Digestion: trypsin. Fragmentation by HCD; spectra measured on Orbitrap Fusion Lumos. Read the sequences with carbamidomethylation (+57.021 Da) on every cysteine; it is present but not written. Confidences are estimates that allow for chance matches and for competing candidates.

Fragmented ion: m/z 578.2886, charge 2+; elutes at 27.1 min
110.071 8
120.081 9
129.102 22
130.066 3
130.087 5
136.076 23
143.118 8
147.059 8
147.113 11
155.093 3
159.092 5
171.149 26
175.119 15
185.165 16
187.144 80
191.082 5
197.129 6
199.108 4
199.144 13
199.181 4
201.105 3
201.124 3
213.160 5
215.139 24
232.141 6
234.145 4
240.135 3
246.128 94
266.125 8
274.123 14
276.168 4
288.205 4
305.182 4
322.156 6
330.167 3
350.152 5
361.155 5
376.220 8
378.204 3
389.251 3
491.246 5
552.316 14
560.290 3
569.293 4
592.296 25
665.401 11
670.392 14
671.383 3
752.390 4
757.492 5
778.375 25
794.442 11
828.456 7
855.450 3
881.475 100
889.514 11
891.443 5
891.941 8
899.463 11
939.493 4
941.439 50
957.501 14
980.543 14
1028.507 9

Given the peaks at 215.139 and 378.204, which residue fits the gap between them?
The residue mass of tyrosine (Y) is 163.063, which matches the gap of 163.065.

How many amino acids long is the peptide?
10 residues.

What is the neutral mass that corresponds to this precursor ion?
Subtract 1.00728 from the m/z and multiply the result by 2: 1154.563 Da.

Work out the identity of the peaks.
147.113 (y1), 234.145 (y2), 305.182 (y3), 376.220 (y4), 491.246 (y5), 246.128 (y5++), 592.296 (y6), 778.375 (y7), 941.439 (y8), 215.139 (b2), 378.204 (b3), 129.102 (y1-H2O), 130.087 (y1-NH3), 197.129 (b2-H2O), 187.144 (a2), 322.156 (int(YW-CO)), 350.152 (int(YW)), 136.076 (imm Y), 159.092 (imm W)

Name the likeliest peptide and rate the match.
TIYWTDAASK
Est. probability: 0.99
Competing matches: none

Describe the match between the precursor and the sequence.
The theoretical value, m/z 578.2877, yields a relative error of +1.6 ppm.

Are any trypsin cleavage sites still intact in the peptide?
Zero.